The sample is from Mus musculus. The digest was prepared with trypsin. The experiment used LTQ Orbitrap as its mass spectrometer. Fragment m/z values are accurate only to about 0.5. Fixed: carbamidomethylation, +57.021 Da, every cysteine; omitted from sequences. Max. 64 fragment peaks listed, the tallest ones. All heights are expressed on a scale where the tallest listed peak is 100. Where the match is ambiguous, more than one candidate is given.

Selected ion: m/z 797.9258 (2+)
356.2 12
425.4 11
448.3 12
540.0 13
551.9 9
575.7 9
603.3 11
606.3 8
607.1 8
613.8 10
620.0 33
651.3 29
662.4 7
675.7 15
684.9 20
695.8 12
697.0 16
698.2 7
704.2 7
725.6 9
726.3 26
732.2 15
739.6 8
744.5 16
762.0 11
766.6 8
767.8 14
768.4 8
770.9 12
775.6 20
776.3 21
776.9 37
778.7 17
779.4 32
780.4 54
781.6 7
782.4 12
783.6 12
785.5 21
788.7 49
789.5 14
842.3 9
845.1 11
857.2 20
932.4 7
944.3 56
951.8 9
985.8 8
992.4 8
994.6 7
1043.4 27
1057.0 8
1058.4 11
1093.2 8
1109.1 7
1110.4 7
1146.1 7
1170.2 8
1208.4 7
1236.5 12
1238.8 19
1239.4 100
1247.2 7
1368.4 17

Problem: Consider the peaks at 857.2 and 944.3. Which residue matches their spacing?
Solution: The residue matching the gap of 87.1 is serine (S), residue mass 87.0.

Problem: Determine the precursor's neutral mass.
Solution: Multiplying (m/z − 1.00728) by 2 gives a neutral mass of 1593.837 Da.

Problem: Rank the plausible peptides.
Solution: LLEPVVSMWDMLR(+6) (very strong, 99%)

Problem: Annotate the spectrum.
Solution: 356.2 = b3, 540.0 = y4, 620.0 = y10^2, 651.3 = b6, 684.9 = y11^2, 726.3 = y5, 788.7 = prec-H2O^2, 857.2 = y6, 944.3 = y7, 1043.4 = y8, 1239.4 = y10, 1368.4 = y11

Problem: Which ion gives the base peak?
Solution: m/z 1239.4 is labelled y10, which refers to the last 10 residues (PVVSMWDMLR), charge 1+.

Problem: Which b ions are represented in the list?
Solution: b3 and b6.

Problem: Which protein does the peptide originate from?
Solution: Vacuolar protein sorting-associated protein 4B (Vps4b, P46467), residues 404 to 416.

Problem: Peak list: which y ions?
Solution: y4, y5, y6, y7, y8, y10 and y11.